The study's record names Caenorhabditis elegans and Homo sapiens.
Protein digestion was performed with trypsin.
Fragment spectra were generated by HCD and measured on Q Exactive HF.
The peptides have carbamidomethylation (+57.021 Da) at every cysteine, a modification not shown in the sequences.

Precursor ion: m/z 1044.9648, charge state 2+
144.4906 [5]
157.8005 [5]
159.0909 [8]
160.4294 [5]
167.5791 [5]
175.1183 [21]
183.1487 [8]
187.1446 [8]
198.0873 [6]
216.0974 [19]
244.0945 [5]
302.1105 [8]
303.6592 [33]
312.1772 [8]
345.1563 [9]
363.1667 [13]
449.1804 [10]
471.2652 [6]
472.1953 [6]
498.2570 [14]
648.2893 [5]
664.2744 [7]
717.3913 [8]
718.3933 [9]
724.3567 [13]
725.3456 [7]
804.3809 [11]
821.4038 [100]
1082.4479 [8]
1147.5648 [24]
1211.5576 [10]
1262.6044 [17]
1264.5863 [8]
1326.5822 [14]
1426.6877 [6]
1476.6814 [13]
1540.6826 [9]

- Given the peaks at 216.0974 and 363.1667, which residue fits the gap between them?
  Measured gap 147.0693 versus residue mass 147.0684: a match to phenylalanine (F).

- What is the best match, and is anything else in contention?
  1. NTFWDVDGSM[Oxidation]VPPEWHR: 99%

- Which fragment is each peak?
  175.1183 is y1+, 312.1772 is y2+, 498.2570 is y3+, 724.3567 is y5+, 821.4038 is y6+, 1211.5576 is y10+, 1326.5822 is y11+, 1540.6826 is y13+, 216.0974 is b2+, 363.1667 is b3+, 664.2744 is b5+, 804.3809 is y6-NH3+, 1147.5648 is y10-CH4SO+, 1476.6814 is y13-CH4SO+, 198.0873 is b2-H2O+, 345.1563 is b3-H2O+, 302.1105 is internal-WD, 449.1804 is internal-FWD, 159.0909 is immonium W

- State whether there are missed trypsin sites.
  There are none.

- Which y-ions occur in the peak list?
  y1, y2, y3, y5, y6, y10, y11 and y13.